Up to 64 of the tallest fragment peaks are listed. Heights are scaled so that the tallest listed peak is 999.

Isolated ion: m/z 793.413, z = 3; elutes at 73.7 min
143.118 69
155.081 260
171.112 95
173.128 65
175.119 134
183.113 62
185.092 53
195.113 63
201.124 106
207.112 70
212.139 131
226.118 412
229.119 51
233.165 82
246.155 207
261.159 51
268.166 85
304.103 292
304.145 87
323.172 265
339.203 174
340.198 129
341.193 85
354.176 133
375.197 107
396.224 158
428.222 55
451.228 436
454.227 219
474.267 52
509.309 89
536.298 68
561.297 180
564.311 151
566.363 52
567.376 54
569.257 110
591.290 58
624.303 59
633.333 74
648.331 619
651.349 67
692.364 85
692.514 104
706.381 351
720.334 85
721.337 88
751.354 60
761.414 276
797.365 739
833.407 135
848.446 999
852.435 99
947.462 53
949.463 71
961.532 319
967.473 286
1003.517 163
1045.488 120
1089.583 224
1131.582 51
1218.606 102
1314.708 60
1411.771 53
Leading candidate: VAPQLDDLDPPQQISISSVEAR
Assignment confidence: almost certain, 99%
Modifications: none
Matched intensity: 67%
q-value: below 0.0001
Taxon: Bos taurus
Neutral mass: 2377.217 Da
Annotated peaks: 143.118 = a2, 171.112 = b2, 173.128 = int IS-28, 175.119 = y1, 183.113 = int IS-18, 195.113 = int PP, 201.124 = int IS, 226.118 = int PQ, 229.119 = int LD, 246.155 = y2, 268.166 = b3, 323.172 = int PPQ, 339.203 = int PQL, 354.176 = int PQQ, 375.197 = y3, 396.224 = b4, 451.228 = int PPQQ, 454.227 = int PQLD, 474.267 = y4, 509.309 = b5, 536.298 = y10-18^2+, 561.297 = y5, 564.311 = int PPQQI, 569.257 = int PQLDD, 648.331 = y6, 651.349 = int PPQQIS, 706.381 = y13^2+, 761.414 = y7, 848.446 = y8, 852.435 = b8, 949.463 = b9-18, 961.532 = y9, 967.473 = b9, 1089.583 = y10, 1314.708 = y12

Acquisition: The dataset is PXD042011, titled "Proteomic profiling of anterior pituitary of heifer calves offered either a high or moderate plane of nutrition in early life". In terms of species, the sample is from Bos taurus. The peptides come from proteins digested with trypsin. For these measurements the instrument was Q Exactive HF and fragmentation was done by HCD.